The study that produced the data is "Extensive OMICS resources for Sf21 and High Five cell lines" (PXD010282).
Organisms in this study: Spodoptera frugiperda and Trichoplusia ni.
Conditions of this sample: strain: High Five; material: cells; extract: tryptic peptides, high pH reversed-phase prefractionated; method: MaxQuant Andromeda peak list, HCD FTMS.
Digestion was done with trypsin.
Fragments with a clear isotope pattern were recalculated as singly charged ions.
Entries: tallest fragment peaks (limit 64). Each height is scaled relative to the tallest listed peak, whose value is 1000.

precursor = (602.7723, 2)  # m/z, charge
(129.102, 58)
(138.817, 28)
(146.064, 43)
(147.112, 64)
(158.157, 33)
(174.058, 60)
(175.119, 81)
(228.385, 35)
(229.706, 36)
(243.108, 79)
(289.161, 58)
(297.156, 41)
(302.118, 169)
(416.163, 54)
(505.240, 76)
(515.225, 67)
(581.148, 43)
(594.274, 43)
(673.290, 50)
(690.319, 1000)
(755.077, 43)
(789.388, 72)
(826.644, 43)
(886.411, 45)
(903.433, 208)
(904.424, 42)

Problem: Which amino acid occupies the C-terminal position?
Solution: Arginine, symbol R.

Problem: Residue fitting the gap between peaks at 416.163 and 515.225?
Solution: Gap: 99.062 | Match: valine (V) | Residue mass: 99.068

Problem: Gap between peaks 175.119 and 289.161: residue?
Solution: Observed 114.042, residue mass 114.043, matched to asparagine (N).

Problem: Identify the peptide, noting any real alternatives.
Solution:
1) (ac)-MQNVGQSENR | 0.99

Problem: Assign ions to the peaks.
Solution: [(690.32, "y6"), (903.43, "y8"), (302.12, "b2"), (175.12, "y1"), (243.11, "internal QN"), (505.24, "y4"), (789.39, "y7"), (515.23, "b4"), (174.06, "b1"), (289.16, "y2"), (416.16, "b3"), (673.29, "y6-NH3"), (886.41, "y8-NH3"), (146.06, "a1")]

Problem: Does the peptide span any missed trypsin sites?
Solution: Missed cleavages: none.

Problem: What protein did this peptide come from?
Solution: Ankyrin repeat domain-containing protein 17 isoform X1 (LOC118270146, A0A9R0ECA8, Spodoptera frugiperda), residues 1 to 10 (not unique: other genes encoding it, 2).

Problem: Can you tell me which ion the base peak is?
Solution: The peak at m/z 690.319 comes from y6, that is, the last 6 residues (GQSENR), charge 1+.

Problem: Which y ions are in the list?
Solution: y1, y2, y4, y6, y7 and y8.